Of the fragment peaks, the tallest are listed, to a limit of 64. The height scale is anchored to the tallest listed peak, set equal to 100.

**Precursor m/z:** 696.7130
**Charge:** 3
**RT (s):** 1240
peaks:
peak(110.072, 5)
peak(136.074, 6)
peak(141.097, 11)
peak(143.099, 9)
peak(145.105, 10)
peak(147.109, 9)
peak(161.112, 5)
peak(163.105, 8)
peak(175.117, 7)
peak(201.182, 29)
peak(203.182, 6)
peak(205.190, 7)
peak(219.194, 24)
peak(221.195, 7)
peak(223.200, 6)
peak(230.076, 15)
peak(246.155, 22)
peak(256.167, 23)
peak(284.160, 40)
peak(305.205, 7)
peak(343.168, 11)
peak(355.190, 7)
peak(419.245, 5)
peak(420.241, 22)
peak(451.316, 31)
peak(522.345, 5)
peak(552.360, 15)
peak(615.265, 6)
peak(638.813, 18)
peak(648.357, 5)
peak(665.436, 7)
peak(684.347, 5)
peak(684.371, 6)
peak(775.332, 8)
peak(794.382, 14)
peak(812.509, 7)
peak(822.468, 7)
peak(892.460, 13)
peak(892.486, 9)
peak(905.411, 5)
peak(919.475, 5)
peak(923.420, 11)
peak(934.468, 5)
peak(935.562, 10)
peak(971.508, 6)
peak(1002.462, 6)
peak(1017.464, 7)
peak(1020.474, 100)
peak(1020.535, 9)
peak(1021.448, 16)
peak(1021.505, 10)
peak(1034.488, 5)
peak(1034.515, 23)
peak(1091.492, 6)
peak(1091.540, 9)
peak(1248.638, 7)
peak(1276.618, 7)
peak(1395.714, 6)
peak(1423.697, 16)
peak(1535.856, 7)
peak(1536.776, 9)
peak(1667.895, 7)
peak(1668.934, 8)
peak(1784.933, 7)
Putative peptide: [iTRAQ8plex]-DVERDDIEFITK[iTRAQ8plex] 99%
Modifications: an iTRAQ 8-plex tag on the N-terminus and an iTRAQ 8-plex tag on K12 | Calculated monoisotopic mass: 2087.1360 Da | Observed mass: 2087.117 Da | Stretches of unproven order: V2-E3, R4-D5, I7-E8
Peak identities: 420.241 b1, 451.316 y1, 552.360 y2, 638.813 b8^2, 648.357 b3, 812.509 y4, 919.475 b5, 1017.464 b6-NH3, 1034.515 b6, 1248.638 a8, 1276.618 b8, 1423.697 b9, 1536.776 b10, 1668.934 y11

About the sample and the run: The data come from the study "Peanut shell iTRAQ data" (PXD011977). The analysed material came from Arachis hypogaea. Experimental condition: run type: fraction series; material: shell; extract: high-pH reversed-phase peptide fraction; itraq channels: mixed treatment conditions. The peptides come from proteins digested with trypsin. The instrument used was TripleTOF 5600.